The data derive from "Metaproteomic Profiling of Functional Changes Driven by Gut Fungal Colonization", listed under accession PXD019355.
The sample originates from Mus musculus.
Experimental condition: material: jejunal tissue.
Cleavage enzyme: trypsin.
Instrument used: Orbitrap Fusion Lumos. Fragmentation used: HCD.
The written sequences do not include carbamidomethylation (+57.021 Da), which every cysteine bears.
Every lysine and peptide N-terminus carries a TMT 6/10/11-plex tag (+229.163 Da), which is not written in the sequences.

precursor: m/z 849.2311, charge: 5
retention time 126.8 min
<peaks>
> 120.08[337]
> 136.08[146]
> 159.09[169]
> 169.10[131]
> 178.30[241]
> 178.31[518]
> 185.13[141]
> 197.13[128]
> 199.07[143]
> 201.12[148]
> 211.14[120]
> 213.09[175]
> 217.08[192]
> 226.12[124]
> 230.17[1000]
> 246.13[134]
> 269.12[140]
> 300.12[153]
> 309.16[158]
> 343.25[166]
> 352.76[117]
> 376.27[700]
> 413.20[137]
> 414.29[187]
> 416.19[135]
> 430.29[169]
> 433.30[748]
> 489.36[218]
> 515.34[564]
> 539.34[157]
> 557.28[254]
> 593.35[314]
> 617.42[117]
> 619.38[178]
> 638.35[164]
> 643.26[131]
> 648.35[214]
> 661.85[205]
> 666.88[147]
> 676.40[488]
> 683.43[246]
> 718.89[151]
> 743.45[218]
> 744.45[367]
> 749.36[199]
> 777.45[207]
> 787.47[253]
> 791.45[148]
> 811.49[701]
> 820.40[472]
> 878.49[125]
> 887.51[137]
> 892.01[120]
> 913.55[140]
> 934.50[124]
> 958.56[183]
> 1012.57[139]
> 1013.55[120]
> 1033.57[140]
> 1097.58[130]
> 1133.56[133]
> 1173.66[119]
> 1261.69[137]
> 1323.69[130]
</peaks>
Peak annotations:
376.27	y1 +K
433.30	y2 +G
619.38	y3 +W
676.40	y4 +G
777.45	y5 +T
878.49	y6 +T
1323.69	y10
343.25	b1 +L
414.29	b2 +A
515.34	b3 +T
683.43	b5 +PA
811.49	b6 +Q
958.56	b7 +F
226.12	int(PAG)
413.20	int(PTVD)
643.26	int(PTVDDD)
120.08	F immonium
159.09	W immonium
230.17	intact tag
Suggested sequence: LATPAQFSETVSAVCLPTVDDDFPAGTLCATTGWGK (90%)
PTMs: only the fixed ones; Elemental formula: C182[13C]8H295N43[15N]2O60S2; Precursor error: +2.9 ppm; Share of listed intensity explained: 45%; Bonds covered: 13 of 35; Organism: Mus musculus